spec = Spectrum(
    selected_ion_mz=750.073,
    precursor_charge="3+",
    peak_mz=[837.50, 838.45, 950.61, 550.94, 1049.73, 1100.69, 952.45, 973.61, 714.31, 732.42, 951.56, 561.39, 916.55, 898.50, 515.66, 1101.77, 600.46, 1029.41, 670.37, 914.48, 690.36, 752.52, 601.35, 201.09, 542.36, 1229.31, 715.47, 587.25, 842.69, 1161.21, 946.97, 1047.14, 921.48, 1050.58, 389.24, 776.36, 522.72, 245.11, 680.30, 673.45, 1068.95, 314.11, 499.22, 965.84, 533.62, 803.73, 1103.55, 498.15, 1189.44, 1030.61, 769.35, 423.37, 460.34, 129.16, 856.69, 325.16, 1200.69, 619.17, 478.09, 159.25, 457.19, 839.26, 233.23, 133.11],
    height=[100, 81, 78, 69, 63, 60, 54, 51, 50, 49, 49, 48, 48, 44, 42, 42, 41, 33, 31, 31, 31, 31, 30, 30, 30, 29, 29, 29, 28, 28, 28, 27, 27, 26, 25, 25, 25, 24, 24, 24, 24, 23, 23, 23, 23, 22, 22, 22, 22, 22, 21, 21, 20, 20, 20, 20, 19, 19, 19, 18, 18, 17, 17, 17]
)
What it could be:
* EDDKTVLDLAVVLFETATLR, probability 0.99
Modifications: none | Formula: C100H166N24O34 | Calculated monoisotopic mass: 2247.1998 Da | Matched intensity: 43% | Bonds covered: 11 of 19 | Protein match: Endoplasmin (HSP90B1, P14625) | Position in protein: 705-724 | Precursor neutral mass: 2247.197 Da | Peptide ends: one end was not made by the enzyme
Fragment assignments:
m/z 245.11: b2
m/z 389.24: y3
m/z 460.34: y4
m/z 515.66: b9^2
m/z 550.94: b10^2
m/z 561.39: y5
m/z 600.46: b11^2
m/z 670.37: b6-18
m/z 673.45: y6-17
m/z 690.36: y6
m/z 837.50: y7
m/z 898.50: b8-18
m/z 916.55: b8
m/z 950.61: y8
m/z 951.56: y8 M+1
m/z 1029.41: b9
m/z 1049.73: y9
m/z 1050.58: y9 M+1
m/z 1100.69: b10
m/z 1101.77: b10 M+1

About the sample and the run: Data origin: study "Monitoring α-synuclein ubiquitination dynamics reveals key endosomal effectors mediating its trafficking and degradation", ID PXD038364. In terms of species, the sample is from Homo sapiens. Experimental condition: method: HCD, ion trap MS2, MaxQuant peak list partition of pooled runs; content: spectra pooled from all runs. Protein digestion was performed with trypsin. The fragment scans are low resolution (about ±0.5 m/z).